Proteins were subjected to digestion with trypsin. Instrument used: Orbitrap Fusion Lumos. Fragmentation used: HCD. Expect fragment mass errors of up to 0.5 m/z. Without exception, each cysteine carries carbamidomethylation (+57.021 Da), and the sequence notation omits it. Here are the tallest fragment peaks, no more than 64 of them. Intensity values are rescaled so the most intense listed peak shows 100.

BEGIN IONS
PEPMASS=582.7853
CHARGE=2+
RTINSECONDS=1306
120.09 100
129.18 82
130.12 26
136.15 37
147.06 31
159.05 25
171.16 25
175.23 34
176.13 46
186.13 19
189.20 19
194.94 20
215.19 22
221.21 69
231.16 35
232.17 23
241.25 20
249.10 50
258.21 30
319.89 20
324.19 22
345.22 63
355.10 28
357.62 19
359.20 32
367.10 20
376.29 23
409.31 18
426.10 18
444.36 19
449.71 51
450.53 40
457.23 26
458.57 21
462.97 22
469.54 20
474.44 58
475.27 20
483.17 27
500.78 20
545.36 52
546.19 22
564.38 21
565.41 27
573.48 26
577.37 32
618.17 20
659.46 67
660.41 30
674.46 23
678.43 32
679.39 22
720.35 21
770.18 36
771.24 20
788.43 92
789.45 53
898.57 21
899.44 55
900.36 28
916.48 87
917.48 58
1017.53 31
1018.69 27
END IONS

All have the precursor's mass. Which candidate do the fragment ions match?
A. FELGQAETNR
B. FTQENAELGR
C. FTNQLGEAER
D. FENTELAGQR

FTQENAELGR, labeled B.

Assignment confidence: 0.99
Peak labels: [(175.23, "y1"), (232.17, "y2"), (345.22, "y3"), (474.44, "y4"), (545.36, "y5"), (659.46, "y6"), (788.43, "y7"), (916.48, "y8"), (1017.53, "y9"), (249.10, "b2"), (215.19, "y2-NH3"), (457.23, "y4-NH3"), (231.16, "b2-H2O"), (359.20, "b3-H2O"), (221.21, "a2"), (475.27, "y4 isotope"), (546.19, "y5 isotope"), (660.41, "y6 isotope"), (789.45, "y7 isotope"), (917.48, "y8 isotope")]